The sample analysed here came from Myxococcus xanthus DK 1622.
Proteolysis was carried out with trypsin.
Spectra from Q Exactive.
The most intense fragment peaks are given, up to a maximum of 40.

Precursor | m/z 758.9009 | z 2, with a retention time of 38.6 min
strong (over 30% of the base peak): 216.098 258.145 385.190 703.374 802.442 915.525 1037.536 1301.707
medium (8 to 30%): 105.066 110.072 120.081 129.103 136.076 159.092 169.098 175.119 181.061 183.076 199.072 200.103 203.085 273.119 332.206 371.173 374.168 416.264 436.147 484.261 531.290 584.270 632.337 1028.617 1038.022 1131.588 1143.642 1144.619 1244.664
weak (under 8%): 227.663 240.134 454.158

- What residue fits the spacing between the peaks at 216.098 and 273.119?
  Peak-to-peak difference 57.021; matches glycine (G), residue mass 57.021.

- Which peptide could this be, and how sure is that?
  SQGTDLLVATDVAAR
Confidence in the match: 99%
Could also be: none close

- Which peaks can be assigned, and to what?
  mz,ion
175.119,y1
416.264,y4
531.290,y5
632.337,y6
703.374,y7
802.442,y8
915.525,y9
1028.617,y10
1143.642,y11
1301.707,y13
216.098,b2
273.119,b3
374.168,b4
199.072,b2-NH3
584.270,b6-H2O

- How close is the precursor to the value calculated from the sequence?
  -1.3 ppm, based on a calculated m/z of 758.9019.